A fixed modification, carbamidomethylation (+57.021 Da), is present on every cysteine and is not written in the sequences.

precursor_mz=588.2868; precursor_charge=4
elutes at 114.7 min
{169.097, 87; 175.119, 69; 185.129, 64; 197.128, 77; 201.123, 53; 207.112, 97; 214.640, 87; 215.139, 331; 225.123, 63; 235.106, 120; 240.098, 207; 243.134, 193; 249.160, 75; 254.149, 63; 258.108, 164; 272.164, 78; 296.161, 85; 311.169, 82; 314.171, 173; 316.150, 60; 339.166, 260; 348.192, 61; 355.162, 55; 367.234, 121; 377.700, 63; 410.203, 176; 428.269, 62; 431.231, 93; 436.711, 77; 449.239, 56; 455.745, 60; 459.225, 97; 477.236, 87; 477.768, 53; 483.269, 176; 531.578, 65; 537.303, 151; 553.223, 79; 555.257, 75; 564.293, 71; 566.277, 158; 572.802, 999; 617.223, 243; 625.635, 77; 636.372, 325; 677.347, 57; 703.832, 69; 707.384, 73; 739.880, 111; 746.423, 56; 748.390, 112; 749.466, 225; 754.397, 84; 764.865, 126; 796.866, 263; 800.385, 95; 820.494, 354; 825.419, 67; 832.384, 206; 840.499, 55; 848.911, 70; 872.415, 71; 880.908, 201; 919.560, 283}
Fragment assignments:
y1: 175.119
y3^2: 214.640
a2: 215.139
b2-18: 225.123
AGE-18 internal: 240.098
b2: 243.134
GVP internal: 254.149
AGE internal: 258.108
b3-18: 296.161
VPN internal: 311.169
b3: 314.171
LAY internal: 348.192
PAGE internal: 355.162
y6^2: 377.700
y3: 428.269
a4: 449.239
y8^2: 455.745
b4-18: 459.225
b4: 477.236
y14^3: 531.578
y15^3: 555.257
y10-17^2: 564.293
y10^2: 572.802
PAGEM[+15.9949]D internal: 617.223
y12^2: 703.832
y6: 754.397
y14-64^2: 764.865
y14^2: 796.866
y15-64^2: 800.385
y15^2: 832.384
y16-64^2: 848.911
y16^2: 880.908
Ranking: {"ELAYLPAGEM[+15.9949]DPHGVPNDRPR": "99%"}
Molecular formula: C101H156N30O33S; Monoisotopic mass: 2349.1172 Da; Precursor error: +0.4 ppm; Bond coverage: 12 of 20; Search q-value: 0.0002; Residues the ladder does not order: E1-L2, G8-E9, M10-D11, P12-H13, G14-V15, P16-D18, R19-P20

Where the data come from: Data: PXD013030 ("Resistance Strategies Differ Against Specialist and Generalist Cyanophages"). The sample: organism: Synechococcus; treatment: uninfected. Proteolysis: trypsin. The spectra come from Q Exactive, and fragmentation was by HCD.